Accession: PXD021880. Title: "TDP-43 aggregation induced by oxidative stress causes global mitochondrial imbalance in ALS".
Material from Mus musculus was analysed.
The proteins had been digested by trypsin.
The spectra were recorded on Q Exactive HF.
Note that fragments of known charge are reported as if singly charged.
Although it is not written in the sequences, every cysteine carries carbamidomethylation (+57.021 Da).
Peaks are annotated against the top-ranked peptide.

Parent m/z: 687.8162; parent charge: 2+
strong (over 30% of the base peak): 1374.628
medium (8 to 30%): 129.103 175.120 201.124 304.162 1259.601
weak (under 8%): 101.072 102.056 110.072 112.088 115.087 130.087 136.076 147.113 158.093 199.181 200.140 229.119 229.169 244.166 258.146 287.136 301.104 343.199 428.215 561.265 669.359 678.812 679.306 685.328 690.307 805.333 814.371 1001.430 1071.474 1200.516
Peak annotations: no ion series assigned
Leading candidate: none found